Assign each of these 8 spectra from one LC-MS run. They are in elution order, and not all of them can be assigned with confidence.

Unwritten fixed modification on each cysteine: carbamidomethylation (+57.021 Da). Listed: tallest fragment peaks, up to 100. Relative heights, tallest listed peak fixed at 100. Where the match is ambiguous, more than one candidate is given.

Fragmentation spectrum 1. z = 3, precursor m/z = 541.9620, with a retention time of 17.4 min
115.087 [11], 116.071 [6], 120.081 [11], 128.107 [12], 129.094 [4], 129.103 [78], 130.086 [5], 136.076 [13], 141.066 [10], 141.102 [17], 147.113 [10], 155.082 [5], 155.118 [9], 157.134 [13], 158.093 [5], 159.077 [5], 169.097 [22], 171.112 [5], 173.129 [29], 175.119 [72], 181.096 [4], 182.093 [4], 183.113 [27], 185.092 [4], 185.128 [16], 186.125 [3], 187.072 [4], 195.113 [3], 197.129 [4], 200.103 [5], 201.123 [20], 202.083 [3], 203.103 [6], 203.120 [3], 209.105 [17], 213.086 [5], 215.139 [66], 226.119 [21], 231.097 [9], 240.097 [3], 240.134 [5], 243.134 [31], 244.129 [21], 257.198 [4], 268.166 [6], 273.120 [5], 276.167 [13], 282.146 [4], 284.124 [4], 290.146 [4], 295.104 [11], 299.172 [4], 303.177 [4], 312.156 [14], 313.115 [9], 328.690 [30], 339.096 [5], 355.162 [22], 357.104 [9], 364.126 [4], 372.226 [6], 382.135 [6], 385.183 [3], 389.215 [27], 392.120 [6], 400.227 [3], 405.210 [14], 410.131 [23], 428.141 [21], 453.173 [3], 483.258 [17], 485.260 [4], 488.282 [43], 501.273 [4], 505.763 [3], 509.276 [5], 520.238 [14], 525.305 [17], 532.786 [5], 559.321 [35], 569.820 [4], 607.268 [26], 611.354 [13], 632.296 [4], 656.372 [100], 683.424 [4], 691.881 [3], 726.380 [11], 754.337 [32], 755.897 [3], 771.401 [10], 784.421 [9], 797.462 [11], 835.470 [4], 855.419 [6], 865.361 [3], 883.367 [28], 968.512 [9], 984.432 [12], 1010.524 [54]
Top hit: LEN(deam)KKPAADPAVVDR, 95%
Modifications: deamidation on N3 | Bonds covered: 11 of 14 | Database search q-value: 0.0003 | Residues the ladder does not order: N3-K4, P6-A8
Peak assignments: 175.119 y1+, 290.146 y2+, 389.215 y3+, 195.113 y3++, 488.282 y4+, 559.321 y5+, 656.372 y6+, 328.690 y6++, 771.401 y7+, 1010.524 y10+, 505.763 y10++, 569.820 y11++, 755.897 y14++, 243.134 b2+, 968.512 b9+, 158.093 y1-NH3+, 273.120 y2-NH3+, 835.470 b8-H2O+, 215.139 a2+, 240.134 int(PAA), 268.166 int(PAV), 284.124 int(ADP), 355.162 int(PAAD), 372.226 int(N(deam)KK)

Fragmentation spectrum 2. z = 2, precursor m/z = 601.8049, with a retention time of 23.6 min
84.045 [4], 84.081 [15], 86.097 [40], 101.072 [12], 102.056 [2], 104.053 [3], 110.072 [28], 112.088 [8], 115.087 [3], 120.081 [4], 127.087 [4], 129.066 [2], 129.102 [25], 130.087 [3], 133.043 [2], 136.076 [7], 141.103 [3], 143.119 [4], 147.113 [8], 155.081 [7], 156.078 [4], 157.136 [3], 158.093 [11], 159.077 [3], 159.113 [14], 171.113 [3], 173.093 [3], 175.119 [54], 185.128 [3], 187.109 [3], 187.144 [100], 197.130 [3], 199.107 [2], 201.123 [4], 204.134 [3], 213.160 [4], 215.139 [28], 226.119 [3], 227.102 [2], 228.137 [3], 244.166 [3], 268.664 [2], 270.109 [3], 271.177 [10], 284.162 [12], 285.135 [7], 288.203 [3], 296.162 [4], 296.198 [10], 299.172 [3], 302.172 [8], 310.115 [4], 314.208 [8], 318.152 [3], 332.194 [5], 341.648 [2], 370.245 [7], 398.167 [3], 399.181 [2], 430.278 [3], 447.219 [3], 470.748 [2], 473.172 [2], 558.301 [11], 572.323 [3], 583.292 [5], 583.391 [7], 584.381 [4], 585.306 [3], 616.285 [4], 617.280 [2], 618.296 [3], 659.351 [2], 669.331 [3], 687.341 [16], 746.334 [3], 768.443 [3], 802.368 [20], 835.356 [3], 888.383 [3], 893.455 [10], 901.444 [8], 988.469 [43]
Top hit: TISVDQ(deam)GPTQR, 98%
Modifications: deamidation on Q6 | Bonds covered: 6 of 10 | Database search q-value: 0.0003 | Residues the ladder does not order: T1-I2, G7-Q10
Peak assignments: 175.119 y1+, 558.301 y5+, 687.341 y6+, 802.368 y7+, 901.444 y8+, 988.469 y9+, 215.139 b2+, 302.172 b3+, 158.093 y1-NH3+, 669.331 y6-H2O+, 197.130 b2-H2O+, 284.162 b3-H2O+, 187.144 a2+, 127.087 int(GP-CO), 155.081 int(GP), 159.113 int(SV-CO), 171.113 int(PT-CO), 187.109 int(SV), 199.107 int(PT), 201.123 int(IS), 84.045 immonium Q-NH3, 86.097 immonium L/I, 101.072 immonium Q, 112.088 immonium R-NH3

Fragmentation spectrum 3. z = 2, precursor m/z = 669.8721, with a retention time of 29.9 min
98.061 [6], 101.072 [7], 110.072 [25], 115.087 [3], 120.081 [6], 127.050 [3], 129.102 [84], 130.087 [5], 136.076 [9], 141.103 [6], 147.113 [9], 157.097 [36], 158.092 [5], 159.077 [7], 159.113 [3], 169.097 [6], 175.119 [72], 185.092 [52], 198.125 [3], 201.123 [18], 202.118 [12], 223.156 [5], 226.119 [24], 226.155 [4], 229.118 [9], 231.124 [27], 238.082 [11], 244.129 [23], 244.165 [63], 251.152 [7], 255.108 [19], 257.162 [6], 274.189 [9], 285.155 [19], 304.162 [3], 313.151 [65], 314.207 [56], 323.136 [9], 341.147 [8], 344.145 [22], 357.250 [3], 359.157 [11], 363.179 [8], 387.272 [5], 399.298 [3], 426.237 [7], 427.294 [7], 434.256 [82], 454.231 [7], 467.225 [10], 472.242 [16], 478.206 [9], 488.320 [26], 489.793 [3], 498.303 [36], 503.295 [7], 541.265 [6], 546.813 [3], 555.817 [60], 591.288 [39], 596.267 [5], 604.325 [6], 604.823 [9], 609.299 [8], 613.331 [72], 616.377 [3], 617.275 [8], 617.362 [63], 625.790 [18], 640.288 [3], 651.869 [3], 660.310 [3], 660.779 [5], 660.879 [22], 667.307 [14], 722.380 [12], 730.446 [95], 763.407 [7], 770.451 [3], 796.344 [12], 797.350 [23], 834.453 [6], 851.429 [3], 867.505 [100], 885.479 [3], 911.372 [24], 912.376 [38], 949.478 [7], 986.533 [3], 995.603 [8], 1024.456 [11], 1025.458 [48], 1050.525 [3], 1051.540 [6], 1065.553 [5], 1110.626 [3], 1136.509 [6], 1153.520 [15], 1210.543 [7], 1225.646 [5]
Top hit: IN(deam)DKHIETIVR, 99%
Modifications: deamidation on N2 | Bonds covered: 10 of 10 | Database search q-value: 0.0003 | Residues the ladder does not order: none
Peak assignments: 175.119 y1+, 274.189 y2+, 387.272 y3+, 488.320 y4+, 617.362 y5+, 730.446 y6+, 867.505 y7+, 434.256 y7++, 995.603 y8+, 498.303 y8++, 1110.626 y9+, 555.817 y9++, 1225.646 y10+, 613.331 y10++, 229.118 b2+, 344.145 b3+, 472.242 b4+, 609.299 b5+, 722.380 b6+, 851.429 b7+, 1065.553 b9+, 158.092 y1-NH3+, 257.162 y2-NH3+, 489.793 y8-NH3++, 546.813 y9-H2O++, 604.325 y10-H2O++, 604.823 y10-NH3++, 454.231 b4-H2O+, 591.288 b5-H2O+, 201.123 a2+, 223.156 int(HI-CO), 244.129 int(DK), 251.152 int(HI), 314.207 int(TIV), 359.157 int(N(deam)DK), 110.072 immonium H

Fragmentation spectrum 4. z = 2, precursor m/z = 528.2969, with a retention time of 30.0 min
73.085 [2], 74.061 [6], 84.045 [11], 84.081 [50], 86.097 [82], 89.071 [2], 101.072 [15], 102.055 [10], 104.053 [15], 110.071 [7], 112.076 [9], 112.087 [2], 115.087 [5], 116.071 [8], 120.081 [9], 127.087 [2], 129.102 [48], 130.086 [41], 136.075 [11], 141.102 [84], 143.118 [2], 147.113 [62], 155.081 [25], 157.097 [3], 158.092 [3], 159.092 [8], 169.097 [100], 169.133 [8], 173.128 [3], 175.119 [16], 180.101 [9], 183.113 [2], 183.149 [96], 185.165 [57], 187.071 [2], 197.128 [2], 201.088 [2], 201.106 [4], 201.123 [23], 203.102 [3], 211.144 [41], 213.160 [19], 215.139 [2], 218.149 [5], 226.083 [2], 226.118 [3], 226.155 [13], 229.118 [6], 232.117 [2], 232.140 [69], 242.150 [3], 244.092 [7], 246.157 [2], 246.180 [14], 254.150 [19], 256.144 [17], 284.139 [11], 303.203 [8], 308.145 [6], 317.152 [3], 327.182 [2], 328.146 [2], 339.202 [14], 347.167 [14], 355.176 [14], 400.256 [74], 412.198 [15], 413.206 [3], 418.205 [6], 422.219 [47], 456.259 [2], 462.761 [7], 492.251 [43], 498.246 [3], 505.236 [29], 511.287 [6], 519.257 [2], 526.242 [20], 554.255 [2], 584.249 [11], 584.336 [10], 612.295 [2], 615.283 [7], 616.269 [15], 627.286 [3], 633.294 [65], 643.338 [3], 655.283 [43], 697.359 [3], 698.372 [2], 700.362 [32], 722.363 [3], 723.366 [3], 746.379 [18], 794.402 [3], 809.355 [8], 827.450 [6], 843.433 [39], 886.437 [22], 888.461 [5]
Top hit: VLPIQSAN(deam)GR, 99%
Modifications: deamidation on N8 | Bonds covered: 8 of 9 | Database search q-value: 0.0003 | Residues the ladder does not order: V1-L2
Peak assignments: 175.119 y1+, 232.140 y2+, 347.167 y3+, 418.205 y4+, 505.236 y5+, 633.294 y6+, 317.152 y6++, 746.379 y7+, 843.433 y8+, 422.219 y8++, 213.160 b2+, 158.092 y1-NH3+, 615.283 y6-H2O+, 616.269 y6-NH3+, 308.145 y6-H2O++, 185.165 a2+, 244.092 int(AN(deam)G), 339.202 int(PIQ), 612.295 int(PIQSAN(deam)), 84.045 immonium Q-NH3, 86.097 immonium L/I, 101.072 immonium Q, 112.087 immonium R-NH3

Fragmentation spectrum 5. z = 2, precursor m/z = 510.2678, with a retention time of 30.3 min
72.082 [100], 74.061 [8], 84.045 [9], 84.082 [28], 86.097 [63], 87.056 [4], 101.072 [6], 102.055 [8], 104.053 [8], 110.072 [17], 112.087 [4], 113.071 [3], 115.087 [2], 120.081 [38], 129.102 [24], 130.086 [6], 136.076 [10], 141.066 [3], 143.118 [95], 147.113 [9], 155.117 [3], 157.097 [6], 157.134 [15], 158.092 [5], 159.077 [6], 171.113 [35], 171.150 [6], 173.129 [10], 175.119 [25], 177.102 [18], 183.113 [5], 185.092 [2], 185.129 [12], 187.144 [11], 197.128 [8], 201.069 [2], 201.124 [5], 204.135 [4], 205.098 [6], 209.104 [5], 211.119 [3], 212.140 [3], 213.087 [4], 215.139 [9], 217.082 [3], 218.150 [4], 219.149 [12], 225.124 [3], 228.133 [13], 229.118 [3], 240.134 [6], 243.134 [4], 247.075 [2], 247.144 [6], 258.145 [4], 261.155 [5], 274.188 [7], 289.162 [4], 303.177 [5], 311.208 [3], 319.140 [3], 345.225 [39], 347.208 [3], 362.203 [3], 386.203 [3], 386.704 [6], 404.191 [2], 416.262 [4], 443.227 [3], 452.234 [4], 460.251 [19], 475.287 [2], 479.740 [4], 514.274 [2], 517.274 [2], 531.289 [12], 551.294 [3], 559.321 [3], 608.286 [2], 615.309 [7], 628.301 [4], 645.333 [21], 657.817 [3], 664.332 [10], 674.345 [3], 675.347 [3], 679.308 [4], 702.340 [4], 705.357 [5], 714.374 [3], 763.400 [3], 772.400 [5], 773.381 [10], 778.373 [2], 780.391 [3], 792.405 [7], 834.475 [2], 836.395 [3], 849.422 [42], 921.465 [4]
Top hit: AVGFNAN(deam)AVR, 99%
Modifications: deamidation on N7 | Bonds covered: 8 of 9 | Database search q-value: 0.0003 | Residues the ladder does not order: A1-V2
Peak assignments: 175.119 y1+, 274.188 y2+, 345.225 y3+, 460.251 y4+, 531.289 y5+, 645.333 y6+, 792.405 y7+, 849.422 y8+, 171.113 b2+, 228.133 b3+, 158.092 y1-NH3+, 443.227 y4-NH3+, 628.301 y6-NH3+, 143.118 a2+, 129.102 int(VG-CO), 157.097 int(VG), 177.102 int(GF-CO), 205.098 int(GF), 319.140 int(GFN), 72.082 immonium V, 87.056 immonium N, 112.087 immonium R-NH3, 120.081 immonium F

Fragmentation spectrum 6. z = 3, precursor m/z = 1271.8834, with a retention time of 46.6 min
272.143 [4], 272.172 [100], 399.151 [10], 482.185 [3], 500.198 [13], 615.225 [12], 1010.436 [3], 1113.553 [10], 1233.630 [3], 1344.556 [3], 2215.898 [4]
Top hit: DPGETDPNAIDSDGDGLSDGAEDANRN(deam)GVVSPGETDPR via the M+1 peak, 50%; alternatively DPGETDPNAIDSDGDGLSDGAEDANRNGVVSPGETDPR via the M+2 peak, 5%; alternatively DPGETDPNAIDSDGDGLSDGAEDAN(deam)RNGVVSPGETDPR via the M+1 peak, 5%
A deamidated peptide is hard to tell from a heavier isotope of the unmodified one.
Peak assignments for the leading candidate: 272.172 y2+, 1113.553 y11+, 399.151 b4+, 500.198 b5+, 615.225 b6+, 1010.436 b10+, 482.185 b5-H2O+

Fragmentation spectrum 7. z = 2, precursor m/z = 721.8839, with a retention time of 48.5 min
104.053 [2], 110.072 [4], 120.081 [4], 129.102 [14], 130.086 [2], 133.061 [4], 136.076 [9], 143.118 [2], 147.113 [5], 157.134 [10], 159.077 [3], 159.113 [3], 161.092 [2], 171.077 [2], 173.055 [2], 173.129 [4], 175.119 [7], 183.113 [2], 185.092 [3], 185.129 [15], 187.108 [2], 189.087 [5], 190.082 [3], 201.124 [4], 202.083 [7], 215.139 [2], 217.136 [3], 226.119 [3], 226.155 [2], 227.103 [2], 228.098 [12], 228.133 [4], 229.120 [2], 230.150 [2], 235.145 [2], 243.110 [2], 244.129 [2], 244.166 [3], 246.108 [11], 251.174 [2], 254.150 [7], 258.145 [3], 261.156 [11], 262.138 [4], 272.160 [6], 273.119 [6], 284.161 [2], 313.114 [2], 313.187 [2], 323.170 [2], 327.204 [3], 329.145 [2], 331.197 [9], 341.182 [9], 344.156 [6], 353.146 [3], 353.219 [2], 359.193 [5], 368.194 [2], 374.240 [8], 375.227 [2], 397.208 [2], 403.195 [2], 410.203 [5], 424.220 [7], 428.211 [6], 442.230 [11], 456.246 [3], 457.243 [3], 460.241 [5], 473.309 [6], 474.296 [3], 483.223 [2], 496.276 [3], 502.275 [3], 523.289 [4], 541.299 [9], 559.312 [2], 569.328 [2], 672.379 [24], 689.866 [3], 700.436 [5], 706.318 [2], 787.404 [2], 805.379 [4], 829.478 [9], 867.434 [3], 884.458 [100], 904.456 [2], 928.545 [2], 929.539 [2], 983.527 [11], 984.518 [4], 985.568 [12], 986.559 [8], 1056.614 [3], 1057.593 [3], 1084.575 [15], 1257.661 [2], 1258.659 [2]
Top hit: TSGLTVPN(deam)GLAQQR, 99%
Modifications: deamidation on N8 | Bonds covered: 9 of 13 | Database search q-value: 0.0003 | Residues the ladder does not order: T1-S2, G9-L10, A11-Q13
Peak assignments: 175.119 y1+, 502.275 y4+, 672.379 y6+, 787.404 y7+, 884.458 y8+, 983.527 y9+, 1084.575 y10+, 189.087 b2+, 246.108 b3+, 359.193 b4+, 460.241 b5+, 559.312 b6+, 867.434 y8-NH3+, 171.077 b2-H2O+, 228.098 b3-H2O+, 341.182 b4-H2O+, 442.230 b5-H2O+, 541.299 b6-H2O+, 161.092 a2+, 331.197 a4+, 157.134 int(LA-CO), 173.055 int(N(deam)G), 173.129 int(TV-CO), 183.113 int(TV-H2O), 185.129 int(LA), 201.124 int(TV), 215.139 int(LT), 254.150 int(GLT-H2O), 258.145 int(SGL), 272.160 int(GLT), 313.187 int(LAQ)

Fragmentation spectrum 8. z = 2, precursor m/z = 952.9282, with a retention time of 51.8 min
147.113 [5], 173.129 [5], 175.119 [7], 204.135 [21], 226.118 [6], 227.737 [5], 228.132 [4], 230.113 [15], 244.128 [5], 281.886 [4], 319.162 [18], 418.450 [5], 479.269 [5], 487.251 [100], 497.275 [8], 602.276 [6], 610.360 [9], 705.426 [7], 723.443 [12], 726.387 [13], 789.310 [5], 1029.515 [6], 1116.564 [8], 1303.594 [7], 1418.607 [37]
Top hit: KDDDEWSGGSILDPAN(deam)GK, 90%
Modifications: deamidation on N16 | Bonds covered: 8 of 17 | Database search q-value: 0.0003 | Residues the ladder does not order: K1-D2, D3-W6, G8-L12, P14-A15
Peak assignments: 147.113 y1+, 204.135 y2+, 319.162 y3+, 487.251 y5+, 602.276 y6+, 1029.515 y11+, 1116.564 y12+, 244.128 b2+, 789.310 b6+, 1303.594 b12+, 1418.607 b13+, 226.118 b2-H2O+

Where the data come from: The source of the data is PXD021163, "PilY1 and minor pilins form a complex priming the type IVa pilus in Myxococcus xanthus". The biological material was derived from Myxococcus xanthus DK 1622. Sample conditions: strain: DK1622 derivative. Digested with trypsin. Mass spectrometer: Q Exactive.